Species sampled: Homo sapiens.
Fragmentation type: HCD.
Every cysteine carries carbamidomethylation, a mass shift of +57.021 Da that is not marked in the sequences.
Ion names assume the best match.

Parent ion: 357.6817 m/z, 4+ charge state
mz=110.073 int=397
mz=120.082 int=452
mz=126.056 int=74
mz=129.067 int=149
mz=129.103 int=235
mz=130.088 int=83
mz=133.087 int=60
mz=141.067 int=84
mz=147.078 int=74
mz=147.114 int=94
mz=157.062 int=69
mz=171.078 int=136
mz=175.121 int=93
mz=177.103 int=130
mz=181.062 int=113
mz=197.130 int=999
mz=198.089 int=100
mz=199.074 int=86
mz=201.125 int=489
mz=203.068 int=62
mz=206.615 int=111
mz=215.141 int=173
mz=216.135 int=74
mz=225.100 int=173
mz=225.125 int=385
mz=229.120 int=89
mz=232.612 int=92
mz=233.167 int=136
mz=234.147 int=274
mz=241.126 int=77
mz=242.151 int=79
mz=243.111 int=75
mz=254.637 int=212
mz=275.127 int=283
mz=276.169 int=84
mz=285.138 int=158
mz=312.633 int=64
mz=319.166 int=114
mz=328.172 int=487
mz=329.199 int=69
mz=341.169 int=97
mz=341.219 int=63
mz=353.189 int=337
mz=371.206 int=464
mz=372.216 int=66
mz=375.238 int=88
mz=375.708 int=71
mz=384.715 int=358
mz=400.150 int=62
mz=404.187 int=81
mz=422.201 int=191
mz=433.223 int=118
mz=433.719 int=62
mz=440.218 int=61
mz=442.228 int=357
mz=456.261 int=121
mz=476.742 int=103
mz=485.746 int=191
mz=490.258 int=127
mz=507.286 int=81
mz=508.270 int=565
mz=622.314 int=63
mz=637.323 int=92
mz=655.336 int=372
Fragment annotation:
147.11	y1 +K
234.15	y2 +S
371.21	y3 +H
508.27	y4 +H
254.64	y4(2+)
655.34	y5 +F
328.17	y5(2+)
384.72	y6(2+) +L
442.23	y7(2+) +D
485.75	y8(2+) +S
129.10	y1-H2O
130.09	y1-NH3
216.14	y2-H2O
177.10	y3-H2O(2+)
490.26	y4-H2O
637.32	y5-H2O
319.17	y5-H2O(2+)
375.71	y6-H2O(2+)
433.22	y7-H2O(2+)
433.72	y7-NH3(2+)
476.74	y8-H2O(2+)
225.13	b2-H2O
353.19	b3-H2O
440.22	b4-H2O
215.14	a2
201.13	internal DL-CO
203.07	internal SD
225.10	internal HS
229.12	internal DL
242.15	internal LQ
275.13	internal HH
285.14	internal FH
110.07	immonium H
120.08	immonium F
Best candidate: ELQSSDLFHHSK, probability 99%
Modifications: none | Calculated mass: 1426.6841 Da | Explained intensity: 68% | Bonds covered: 8 of 11 | Protein: Procollagen-lysine,2-oxoglutarate 5-dioxygenase 1 (PLOD1, Q02809) | Protein positions: 465-476 | Organism: Homo sapiens